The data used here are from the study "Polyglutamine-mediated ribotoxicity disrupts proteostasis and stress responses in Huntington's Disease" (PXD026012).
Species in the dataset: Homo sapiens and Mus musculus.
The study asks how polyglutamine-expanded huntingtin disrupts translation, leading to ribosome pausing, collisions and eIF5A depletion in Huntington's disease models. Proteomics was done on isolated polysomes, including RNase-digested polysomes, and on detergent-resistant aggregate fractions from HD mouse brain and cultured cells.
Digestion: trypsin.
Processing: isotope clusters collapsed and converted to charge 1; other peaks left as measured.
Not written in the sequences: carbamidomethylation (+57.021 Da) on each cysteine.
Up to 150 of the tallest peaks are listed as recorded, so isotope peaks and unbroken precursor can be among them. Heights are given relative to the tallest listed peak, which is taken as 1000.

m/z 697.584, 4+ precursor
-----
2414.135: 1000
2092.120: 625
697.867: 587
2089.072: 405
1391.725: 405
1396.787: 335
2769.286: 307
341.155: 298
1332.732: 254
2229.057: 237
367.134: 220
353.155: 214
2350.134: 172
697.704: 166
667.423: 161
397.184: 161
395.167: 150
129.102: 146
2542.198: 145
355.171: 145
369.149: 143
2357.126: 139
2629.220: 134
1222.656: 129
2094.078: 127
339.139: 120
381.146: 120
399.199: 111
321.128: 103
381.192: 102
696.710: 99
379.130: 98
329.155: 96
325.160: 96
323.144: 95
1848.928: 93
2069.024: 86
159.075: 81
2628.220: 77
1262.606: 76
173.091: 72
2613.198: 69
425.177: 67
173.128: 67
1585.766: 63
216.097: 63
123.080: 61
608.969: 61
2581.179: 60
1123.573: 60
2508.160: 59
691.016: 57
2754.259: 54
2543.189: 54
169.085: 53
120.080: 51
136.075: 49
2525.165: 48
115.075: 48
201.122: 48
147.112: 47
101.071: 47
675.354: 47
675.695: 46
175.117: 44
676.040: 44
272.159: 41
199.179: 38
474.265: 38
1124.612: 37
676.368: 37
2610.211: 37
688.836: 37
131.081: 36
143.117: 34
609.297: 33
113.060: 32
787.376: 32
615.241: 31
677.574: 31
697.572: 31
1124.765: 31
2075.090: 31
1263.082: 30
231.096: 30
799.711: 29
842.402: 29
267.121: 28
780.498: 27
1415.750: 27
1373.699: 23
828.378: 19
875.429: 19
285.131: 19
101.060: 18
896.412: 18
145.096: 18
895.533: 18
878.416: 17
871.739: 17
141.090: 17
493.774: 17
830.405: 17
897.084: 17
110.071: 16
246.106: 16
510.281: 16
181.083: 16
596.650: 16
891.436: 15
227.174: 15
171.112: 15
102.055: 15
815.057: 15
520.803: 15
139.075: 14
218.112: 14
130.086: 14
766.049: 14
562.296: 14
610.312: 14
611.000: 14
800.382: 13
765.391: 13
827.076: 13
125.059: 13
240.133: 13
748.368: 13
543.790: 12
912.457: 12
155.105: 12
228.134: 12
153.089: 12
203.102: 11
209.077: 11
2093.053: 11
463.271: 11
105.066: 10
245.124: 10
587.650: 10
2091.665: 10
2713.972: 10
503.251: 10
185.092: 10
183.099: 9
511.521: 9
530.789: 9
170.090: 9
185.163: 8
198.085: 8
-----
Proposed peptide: TGSQGQCTQVRVEFM[Oxidation]DDTSRSIIR
Conf.: probable
Modifications: oxidation on M15
Share of listed intensity explained: 21%
Backbone bonds with an ion: 8 of 23
Protein match: Small ribosomal subunit protein eS28 (RPS28, P62857)
Species: Homo sapiens
Observed mass: 2786.307 Da
Order not shown by the fragments: T1-G2, T8-D16, D17-I23
What each peak is: 101.071 imm. Q, 102.055 imm. E, 120.080 imm. F, 131.081 a2, 159.075 b2, 175.117 y1, 218.112 a3, 246.106 b3, 474.265 y8²⁺, 871.739 b23³⁺, 1262.606 y21-H2O²⁺, 1263.082 y21-NH3²⁺, 2069.024 y17, 2229.057 y18, 2350.134 y20-CH4SO, 2357.126 y19, 2414.135 y20, 2525.165 y21-NH3, 2542.198 y21, 2543.189 y21 M+1, 2613.198 b23